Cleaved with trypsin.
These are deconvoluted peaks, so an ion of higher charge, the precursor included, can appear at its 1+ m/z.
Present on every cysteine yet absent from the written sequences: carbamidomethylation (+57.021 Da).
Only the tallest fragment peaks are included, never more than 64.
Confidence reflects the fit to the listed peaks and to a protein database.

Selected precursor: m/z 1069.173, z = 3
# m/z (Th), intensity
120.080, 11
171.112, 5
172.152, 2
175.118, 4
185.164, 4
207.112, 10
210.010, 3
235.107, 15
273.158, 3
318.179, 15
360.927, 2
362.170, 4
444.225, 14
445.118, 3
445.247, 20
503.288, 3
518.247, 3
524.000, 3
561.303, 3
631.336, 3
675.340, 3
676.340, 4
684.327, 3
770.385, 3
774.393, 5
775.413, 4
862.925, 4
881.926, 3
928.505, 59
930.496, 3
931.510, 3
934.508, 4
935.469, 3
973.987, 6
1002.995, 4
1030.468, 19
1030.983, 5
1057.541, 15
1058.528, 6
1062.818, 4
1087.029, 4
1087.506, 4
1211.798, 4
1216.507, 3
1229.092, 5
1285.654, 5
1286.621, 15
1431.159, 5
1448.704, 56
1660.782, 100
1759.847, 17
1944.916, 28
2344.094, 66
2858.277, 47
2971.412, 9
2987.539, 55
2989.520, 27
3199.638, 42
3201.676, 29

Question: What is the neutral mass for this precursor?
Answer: 3204.497 Da, i.e. (m/z − 1.00728) × 3.

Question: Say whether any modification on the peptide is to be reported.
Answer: No, nothing to report.

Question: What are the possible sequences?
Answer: SFLGNDDIGNLDGQVPDPDDLARYDTGAVR
Confidence: confident

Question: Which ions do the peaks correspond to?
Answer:
175.118 y1
503.288 y5
561.303 y10++
676.340 y12++
1448.704 y13
1660.782 y15
1759.847 y16
1944.916 y18
1030.468 y19++
1087.029 y20++
2344.094 y22
1229.092 y23++
1286.621 y24++
2858.277 y27
2971.412 y28
235.107 b2
1431.159 b27++
935.469 y17-H2O++
207.112 a2
171.112 internal LG
318.179 internal FLG
120.080 immonium F